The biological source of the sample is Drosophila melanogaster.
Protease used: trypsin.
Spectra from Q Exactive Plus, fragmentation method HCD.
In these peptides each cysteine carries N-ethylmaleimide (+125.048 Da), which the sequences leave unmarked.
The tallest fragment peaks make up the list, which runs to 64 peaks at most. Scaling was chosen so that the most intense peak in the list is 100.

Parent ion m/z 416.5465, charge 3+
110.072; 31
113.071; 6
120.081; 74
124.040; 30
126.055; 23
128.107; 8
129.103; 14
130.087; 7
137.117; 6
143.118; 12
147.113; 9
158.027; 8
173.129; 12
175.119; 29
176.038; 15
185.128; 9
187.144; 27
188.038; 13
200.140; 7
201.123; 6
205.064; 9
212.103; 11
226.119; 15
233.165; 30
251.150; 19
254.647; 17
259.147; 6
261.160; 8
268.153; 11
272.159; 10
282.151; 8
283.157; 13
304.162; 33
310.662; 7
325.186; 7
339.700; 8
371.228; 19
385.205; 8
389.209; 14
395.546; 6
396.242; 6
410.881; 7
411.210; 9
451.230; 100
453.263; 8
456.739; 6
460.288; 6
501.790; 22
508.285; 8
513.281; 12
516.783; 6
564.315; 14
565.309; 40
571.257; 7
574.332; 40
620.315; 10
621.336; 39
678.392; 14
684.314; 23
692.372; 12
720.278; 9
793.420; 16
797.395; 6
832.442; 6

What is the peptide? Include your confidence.
GM(ox)LHTAGLFER
Assignment confidence: very strong

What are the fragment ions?
y1+ 175.12
y2+ 304.16
y3+ 451.23
y3++ 226.12
y4+ 564.32
y5+ 621.34
y6+ 692.37
y7+ 793.42
b2+ 205.06
b7+ 684.31
b8+ 797.40
y8-H2O++ 456.74
y9-H2O++ 513.28
b7-CH4SO+ 620.32
int(LF-CO) 233.17
int(LH) 251.15
int(LF) 261.16
imm(H) 110.07
imm(F) 120.08

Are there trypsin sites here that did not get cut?
Zero missed sites.

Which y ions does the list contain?
y1, y2, y3, y4, y5, y6 and y7.

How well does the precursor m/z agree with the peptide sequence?
That is an error of +3.9 ppm, since the calculated m/z is 416.5449.